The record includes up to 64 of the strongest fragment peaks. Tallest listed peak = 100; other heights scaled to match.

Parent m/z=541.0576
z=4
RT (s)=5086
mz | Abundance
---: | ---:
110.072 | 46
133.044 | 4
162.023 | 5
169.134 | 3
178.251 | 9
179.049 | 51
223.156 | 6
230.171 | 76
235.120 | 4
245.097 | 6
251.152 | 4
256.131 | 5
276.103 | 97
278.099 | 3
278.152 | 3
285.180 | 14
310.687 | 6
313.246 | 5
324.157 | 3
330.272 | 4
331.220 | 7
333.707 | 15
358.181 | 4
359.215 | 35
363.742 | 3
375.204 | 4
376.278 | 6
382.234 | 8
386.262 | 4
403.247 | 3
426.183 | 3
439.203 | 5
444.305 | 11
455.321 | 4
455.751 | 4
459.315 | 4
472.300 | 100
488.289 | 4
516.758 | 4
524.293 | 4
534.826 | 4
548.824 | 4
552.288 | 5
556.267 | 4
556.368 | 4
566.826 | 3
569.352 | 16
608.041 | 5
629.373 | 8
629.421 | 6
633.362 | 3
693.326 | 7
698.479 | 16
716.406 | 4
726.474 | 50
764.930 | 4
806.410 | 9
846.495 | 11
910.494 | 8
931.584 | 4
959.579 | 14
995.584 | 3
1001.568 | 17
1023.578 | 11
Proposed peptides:
- [TMT6plex]-ELPPPM[Oxidation]LHPGTLK[TMT6plex]PC[Carbamidomethyl]: 95%
Modified residues: a TMT 6/10/11-plex tag on the N-terminus, oxidation on M6, a TMT 6/10/11-plex tag on K13 and carbamidomethylation on C15
Elemental formula: C92[13C]8H163N21[15N]2O25S2
Calculated mass: 2160.1841 Da
Error: +7.9 ppm
Backbone bonds with an ion: 9 of 14
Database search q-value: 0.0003
Organism: Desulfitobacterium hafniense
Termini: one end was not made by the enzyme
Order not shown by the fragments: P4-M6, P9-L12
Ion assignments: y1 (179.05); y2 (276.10); y3 (633.36); y7 (1001.57); b1 (359.22); b2 (472.30); b3 (569.35); b6 (910.49); b7 (1023.58); b12^2 (764.93); b13^3 (629.37); b6-CH4SO (846.50); b7-CH4SO (959.58); a1 (331.22); a2 (444.31); a7 (995.58); int. LH-CO (223.16); int. HP (235.12); int. PM[Oxidation] (245.10); int. LH (251.15); int. PGT (256.13); int. PM[Oxidation]L (358.18); int. PPPM[Oxidation] (439.20); int. K[TMT6plex]P (455.32); int. PPPM[Oxidation]L (552.29); int. GTLK[TMT6plex] (629.42); int. PGTLK[TMT6plex] (726.47); imm. H (110.07); imm. C(cam) (133.04); whole tag (230.17)

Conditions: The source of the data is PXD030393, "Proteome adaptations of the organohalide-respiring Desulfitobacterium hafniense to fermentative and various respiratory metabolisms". In terms of species, the sample is from Desulfitobacterium hafniense DCB-2. Cell pellets sonicated, SDS-solubilised, FASP digestion with Lys-C/trypsin, TMT10plex labelling, pooled, OFF-Gel fractionation into 12 fractions; nano RP C18 LC on Orbitrap Fusion Lumos, top-speed DDA with HCD. The sample: strain: DCB-2; material: cells; extract: OFF-Gel peptide fraction; fraction: 09. Protein cleavage by trypsin. MS instrument: Orbitrap Fusion Lumos | fragmentation: HCD.